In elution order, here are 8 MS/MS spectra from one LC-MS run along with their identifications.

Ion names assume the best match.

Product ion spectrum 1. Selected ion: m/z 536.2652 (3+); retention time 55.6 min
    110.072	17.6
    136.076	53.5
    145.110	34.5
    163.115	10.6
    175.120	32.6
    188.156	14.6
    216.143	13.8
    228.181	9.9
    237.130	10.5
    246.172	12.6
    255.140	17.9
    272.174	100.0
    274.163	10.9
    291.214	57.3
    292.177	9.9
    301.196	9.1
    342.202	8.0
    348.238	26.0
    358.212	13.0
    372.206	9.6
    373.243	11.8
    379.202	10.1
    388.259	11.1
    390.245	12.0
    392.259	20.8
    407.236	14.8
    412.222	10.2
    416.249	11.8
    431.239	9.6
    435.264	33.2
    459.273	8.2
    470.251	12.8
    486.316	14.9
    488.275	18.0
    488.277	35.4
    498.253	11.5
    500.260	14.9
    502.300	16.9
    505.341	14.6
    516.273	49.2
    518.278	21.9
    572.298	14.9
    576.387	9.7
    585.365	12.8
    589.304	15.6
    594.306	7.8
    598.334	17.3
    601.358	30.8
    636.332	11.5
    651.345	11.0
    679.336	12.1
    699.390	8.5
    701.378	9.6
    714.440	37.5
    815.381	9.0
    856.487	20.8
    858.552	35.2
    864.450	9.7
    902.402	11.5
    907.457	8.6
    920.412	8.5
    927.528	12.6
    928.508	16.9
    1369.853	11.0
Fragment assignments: 175.120: y1, 272.174: y2, 292.177: b1, 516.273: b3, 679.336: b4, 907.457: b6, 488.275: a3, 651.345: a4, 110.072: immonium H, 136.076: immonium Y, 145.110: cleaved tag
Best match: (+144.10)-FSHYLDQGQDPR (95%)
PTMs: an iTRAQ 4-plex tag on the N-terminus
Precursor mass error: +5.0 ppm
Matched intensity: 29%
Bond coverage: 6 of 11
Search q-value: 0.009
Protein's organism: Acidithiobacillus ferrooxidans
Precursor neutral mass: 1605.774 Da

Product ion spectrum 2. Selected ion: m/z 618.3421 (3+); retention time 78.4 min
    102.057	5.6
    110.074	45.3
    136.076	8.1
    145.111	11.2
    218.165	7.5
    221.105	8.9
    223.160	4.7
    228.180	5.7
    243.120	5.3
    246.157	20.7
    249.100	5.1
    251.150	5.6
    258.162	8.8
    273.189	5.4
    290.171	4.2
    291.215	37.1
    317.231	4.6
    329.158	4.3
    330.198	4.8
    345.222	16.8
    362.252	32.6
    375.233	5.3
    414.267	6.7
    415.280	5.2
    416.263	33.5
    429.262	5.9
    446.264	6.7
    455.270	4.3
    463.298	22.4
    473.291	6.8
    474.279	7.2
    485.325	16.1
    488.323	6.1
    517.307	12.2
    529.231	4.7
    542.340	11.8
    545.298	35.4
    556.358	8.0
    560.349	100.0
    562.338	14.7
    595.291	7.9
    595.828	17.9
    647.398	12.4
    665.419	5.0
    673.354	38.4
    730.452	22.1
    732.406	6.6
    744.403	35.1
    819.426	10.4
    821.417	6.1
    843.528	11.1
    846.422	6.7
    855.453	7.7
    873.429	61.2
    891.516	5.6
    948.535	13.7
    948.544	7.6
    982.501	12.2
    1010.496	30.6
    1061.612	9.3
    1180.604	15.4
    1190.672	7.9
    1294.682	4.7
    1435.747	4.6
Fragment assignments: 291.215: y1, 362.252: y2, 463.298: y3, 560.349: y4, 730.452: y6, 843.528: y7, 246.157: b1, 345.222: b2, 416.263: b3, 545.298: b4, 673.354: b5, 744.403: b6, 873.429: b7, 1010.496: b8, 1180.604: b10, 446.264: y3-NH3, 542.340: y4-H2O, 218.165: a1, 317.231: a2, 517.307: a4, 982.501: a8, 251.150: internal HL, 110.074: immonium H
Best match: (+144.10)-TVAEQAEHLGIPTAK(+144.10) (99%)
PTMs: an iTRAQ 4-plex tag on the N-terminus and an iTRAQ 4-plex tag on K15
Precursor mass error: -13.7 ppm
Matched intensity: 67%
Bond coverage: 14 of 14
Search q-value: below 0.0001
Protein's organism: Acidithiobacillus ferrooxidans
Precursor neutral mass: 1852.004 Da

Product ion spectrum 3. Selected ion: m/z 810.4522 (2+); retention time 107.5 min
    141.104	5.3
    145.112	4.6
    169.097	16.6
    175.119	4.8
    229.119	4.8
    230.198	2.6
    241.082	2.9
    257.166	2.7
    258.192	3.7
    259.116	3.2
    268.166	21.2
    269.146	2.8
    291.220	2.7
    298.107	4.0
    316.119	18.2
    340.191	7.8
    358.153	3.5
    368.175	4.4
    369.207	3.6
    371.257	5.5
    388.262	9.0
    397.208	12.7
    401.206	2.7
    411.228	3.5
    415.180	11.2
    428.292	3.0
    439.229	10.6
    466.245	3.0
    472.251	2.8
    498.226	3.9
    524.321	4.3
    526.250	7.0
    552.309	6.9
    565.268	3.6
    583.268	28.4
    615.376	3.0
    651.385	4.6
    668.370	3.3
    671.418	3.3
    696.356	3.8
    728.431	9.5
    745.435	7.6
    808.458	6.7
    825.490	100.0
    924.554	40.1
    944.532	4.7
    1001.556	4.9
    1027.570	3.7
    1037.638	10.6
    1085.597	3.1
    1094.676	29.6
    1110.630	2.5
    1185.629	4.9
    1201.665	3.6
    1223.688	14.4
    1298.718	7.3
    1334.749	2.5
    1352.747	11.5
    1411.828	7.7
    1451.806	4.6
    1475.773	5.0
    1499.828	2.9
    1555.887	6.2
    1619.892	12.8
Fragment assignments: 175.119: y1, 745.435: y7, 944.532: y9, 258.192: b1, 1027.570: y10-CH4SO, 1185.629: y12-CH4SO, 1298.718: y13-CH4SO, 230.198: a1
Best match: (+144.10)-LLGTM(+15.99)QAPVAGFVR (90%)
PTMs: an iTRAQ 4-plex tag on the N-terminus and oxidation on M5
Precursor mass error: -5.5 ppm
Matched intensity: 7%
Bond coverage: 4 of 13
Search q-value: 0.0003
Protein's organism: Acidithiobacillus ferrooxidans
Precursor neutral mass: 1618.890 Da

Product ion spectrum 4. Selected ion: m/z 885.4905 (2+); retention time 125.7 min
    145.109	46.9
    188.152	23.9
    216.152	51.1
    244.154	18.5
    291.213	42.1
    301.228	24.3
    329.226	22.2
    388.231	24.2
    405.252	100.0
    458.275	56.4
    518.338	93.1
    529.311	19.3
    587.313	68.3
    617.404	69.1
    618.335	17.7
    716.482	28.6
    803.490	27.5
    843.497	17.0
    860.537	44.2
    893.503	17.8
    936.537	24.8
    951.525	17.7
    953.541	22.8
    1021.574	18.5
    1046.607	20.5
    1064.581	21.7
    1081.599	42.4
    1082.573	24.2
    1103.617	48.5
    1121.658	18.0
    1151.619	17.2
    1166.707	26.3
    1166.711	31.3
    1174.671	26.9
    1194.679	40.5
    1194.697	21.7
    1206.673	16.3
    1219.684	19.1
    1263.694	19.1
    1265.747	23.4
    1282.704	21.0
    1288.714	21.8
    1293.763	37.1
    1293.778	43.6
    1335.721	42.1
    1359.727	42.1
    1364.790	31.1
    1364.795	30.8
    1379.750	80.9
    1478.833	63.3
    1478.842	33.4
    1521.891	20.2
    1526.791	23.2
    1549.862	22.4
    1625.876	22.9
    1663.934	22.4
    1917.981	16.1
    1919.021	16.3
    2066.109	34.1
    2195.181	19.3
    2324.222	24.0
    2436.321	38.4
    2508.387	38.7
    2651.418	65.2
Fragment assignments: 1082.573: y10, 1282.704: y12, 1379.750: y13, 1526.791: y14, 1064.581: y10-H2O, 145.109: cleaved tag
Best match: (+144.10)-VFPTVSYAVITTATR (90%)
PTMs: an iTRAQ 4-plex tag on the N-terminus
Precursor mass error: -10.2 ppm
Matched intensity: 10%
Bond coverage: 4 of 14
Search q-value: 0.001
Protein's organism: Acidithiobacillus ferrooxidans
Precursor neutral mass: 1768.966 Da

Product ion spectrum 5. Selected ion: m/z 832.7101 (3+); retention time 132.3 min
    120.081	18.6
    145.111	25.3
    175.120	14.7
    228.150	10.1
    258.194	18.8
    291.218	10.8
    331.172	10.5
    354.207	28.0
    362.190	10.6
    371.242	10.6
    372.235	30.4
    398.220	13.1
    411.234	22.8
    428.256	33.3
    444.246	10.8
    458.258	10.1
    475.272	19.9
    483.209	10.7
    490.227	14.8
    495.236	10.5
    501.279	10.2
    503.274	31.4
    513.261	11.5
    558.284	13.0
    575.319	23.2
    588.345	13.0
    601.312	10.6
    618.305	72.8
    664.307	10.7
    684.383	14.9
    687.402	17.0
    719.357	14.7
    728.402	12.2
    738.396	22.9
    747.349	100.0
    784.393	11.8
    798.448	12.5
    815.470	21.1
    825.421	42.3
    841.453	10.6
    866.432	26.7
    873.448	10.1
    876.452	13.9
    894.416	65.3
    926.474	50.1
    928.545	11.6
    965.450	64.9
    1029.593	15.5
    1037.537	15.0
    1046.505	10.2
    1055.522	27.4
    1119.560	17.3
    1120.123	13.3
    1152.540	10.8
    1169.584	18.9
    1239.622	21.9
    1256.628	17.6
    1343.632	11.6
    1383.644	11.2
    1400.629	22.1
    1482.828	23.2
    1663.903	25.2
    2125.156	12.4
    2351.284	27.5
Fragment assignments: 175.120: y1, 371.242: y3, 428.256: y4, 575.319: y5, 738.396: y6, 825.421: y7, 926.474: y8, 1055.522: y9, 1343.632: y12, 1400.629: y13, 258.194: b1, 372.235: b2, 503.274: b3, 618.305: b4, 747.349: b5, 894.416: b6, 965.450: b7, 354.207: y3-NH3, 411.234: y4-NH3, 1152.540: y10-NH3, 1383.644: y13-NH3, 719.357: a5, 120.081: immonium F, 145.111: cleaved tag
Best match: (+144.10)-LNMDEFAMGSSNETSYFGPVR (99%)
PTMs: an iTRAQ 4-plex tag on the N-terminus
Precursor mass error: -5.4 ppm
Matched intensity: 57%
Bond coverage: 17 of 20
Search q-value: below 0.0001
Protein's organism: Acidithiobacillus ferrooxidans
Precursor neutral mass: 2495.108 Da

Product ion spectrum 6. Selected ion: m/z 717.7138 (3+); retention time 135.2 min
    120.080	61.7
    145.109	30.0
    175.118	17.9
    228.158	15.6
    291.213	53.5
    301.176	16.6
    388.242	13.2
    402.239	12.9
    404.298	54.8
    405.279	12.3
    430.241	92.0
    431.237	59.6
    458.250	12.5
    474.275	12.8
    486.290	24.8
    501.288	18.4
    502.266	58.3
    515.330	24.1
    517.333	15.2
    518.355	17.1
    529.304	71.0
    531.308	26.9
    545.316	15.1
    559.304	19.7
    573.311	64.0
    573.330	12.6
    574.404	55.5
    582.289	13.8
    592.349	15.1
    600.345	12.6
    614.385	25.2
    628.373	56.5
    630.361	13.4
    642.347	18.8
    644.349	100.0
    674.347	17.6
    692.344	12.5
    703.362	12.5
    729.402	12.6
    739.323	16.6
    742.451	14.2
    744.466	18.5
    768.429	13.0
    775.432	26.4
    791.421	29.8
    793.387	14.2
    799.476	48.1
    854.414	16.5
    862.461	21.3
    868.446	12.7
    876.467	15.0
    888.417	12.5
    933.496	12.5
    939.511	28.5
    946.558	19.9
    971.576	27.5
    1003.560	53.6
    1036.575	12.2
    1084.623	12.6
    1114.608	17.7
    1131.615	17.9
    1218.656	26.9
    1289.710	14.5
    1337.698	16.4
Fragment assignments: 175.118: y1, 402.239: y3, 515.330: y4, 742.451: y6, 799.476: y7, 946.558: y8, 1003.560: y9, 1131.615: y10, 1218.656: y11, 1289.710: y12, 431.237: b3, 502.266: b4, 573.311: b5, 644.349: b6, 791.421: b7, 862.461: b8, 933.496: b9, 1114.608: y10-NH3, 474.275: a4, 545.316: a5, 120.080: immonium F, 145.109: cleaved tag
Best match: (+144.10)-SAQAAAFAASQGFGQVLNLR (99%)
PTMs: an iTRAQ 4-plex tag on the N-terminus
Precursor mass error: -7.4 ppm
Matched intensity: 43%
Bond coverage: 15 of 19
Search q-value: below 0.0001
Protein's organism: Acidithiobacillus ferrooxidans
Precursor neutral mass: 2150.120 Da

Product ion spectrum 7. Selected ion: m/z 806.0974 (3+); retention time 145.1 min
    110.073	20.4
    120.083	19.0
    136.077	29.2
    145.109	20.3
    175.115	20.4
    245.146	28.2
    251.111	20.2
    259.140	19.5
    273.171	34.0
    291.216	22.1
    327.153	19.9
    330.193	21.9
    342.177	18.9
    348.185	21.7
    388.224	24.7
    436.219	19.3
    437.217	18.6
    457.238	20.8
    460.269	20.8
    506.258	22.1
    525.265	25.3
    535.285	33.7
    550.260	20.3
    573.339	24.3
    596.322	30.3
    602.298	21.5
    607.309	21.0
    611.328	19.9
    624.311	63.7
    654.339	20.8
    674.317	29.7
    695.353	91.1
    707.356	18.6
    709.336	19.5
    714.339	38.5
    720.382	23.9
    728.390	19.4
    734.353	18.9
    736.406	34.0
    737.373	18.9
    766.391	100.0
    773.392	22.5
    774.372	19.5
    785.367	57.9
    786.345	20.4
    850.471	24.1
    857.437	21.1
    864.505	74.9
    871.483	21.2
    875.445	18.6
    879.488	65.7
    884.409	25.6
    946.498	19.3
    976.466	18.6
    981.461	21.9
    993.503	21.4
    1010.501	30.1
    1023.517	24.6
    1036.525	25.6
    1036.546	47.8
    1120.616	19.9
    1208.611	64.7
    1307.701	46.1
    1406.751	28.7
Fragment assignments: 175.115: y1, 436.219: y4, 864.505: y7, 1036.546: y9, 1208.611: y11, 1307.701: y12, 654.339: y12^2+, 1406.751: y13, 273.171: b1, 624.311: b4, 695.353: b5, 766.391: b6, 879.488: b7, 1010.501: b8, 607.309: b4-NH3, 993.503: b8-NH3, 120.083: immonium F, 145.109: cleaved tag
Best match: (+144.10)-QFGFAALMVVGDGDGK(+144.10)VGFGR (90%)
PTMs: an iTRAQ 4-plex tag on the N-terminus and an iTRAQ 4-plex tag on K16
Precursor mass error: +3.8 ppm
Matched intensity: 42%
Bond coverage: 12 of 20
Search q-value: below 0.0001
Protein's organism: Acidithiobacillus ferrooxidans
Precursor neutral mass: 2415.270 Da

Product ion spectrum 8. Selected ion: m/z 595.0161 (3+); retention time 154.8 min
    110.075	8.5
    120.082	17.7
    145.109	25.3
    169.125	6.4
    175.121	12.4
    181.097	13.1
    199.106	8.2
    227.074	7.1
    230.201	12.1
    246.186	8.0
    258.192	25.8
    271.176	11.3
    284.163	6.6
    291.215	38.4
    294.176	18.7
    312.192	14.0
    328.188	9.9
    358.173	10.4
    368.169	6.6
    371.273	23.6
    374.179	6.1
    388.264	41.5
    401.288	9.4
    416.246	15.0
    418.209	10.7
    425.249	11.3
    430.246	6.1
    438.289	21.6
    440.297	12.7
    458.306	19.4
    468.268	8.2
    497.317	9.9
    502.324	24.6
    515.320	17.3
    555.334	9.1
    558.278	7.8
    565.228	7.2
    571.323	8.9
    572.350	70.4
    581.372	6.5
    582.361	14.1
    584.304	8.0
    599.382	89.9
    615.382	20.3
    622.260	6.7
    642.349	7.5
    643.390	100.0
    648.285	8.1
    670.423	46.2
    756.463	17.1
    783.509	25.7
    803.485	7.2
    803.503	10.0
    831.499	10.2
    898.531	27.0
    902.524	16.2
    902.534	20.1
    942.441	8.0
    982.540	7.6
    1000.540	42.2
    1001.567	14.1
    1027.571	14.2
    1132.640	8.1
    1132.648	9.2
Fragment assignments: 175.121: y1, 401.288: y3, 599.382: y5, 670.423: y6, 783.509: y7, 898.531: y8, 1027.571: y9, 258.192: b1, 371.273: b2, 458.306: b3, 572.350: b5, 643.390: b6, 756.463: b7, 1000.540: b9, 271.176: y2-NH3, 581.372: y5-H2O, 582.361: y5-NH3, 440.297: b3-H2O, 497.317: b4-H2O, 982.540: b9-H2O, 230.201: a1, 181.097: internal PT-H2O, 199.106: internal PT, 312.192: internal PTL, 145.109: cleaved tag
Best match: (+144.10)-IISGGALEDLAPTLLR (99%)
PTMs: an iTRAQ 4-plex tag on the N-terminus
Precursor mass error: -6.1 ppm
Matched intensity: 57%
Bond coverage: 12 of 15
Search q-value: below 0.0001
Protein's organism: Acidithiobacillus ferrooxidans
Precursor neutral mass: 1782.026 Da

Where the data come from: Biological source: Acidithiobacillus ferrooxidans ATCC 53993. The study asks how the biomining acidophile Acidithiobacillus ferrooxidans ATCC 53993 copes with high cadmium concentrations. Cells grown without cadmium, cells adapted to 100 mM CdSO4 and cells given a 60 min shock in 75 mM CdSO4 were compared by iTRAQ 4-plex quantitative proteomics. The three labelled samples were pooled into one mix, which was injected three times as technical replicates. Conditions of this sample: strain: ATCC 53993; material: cells; itraq mix: control (114), adapted to 100 mM CdSO4 (115), 60 min shock in 75 mM CdSO4 (116). Enzyme used for proteolysis: trypsin. Source instrument: TripleTOF 5600.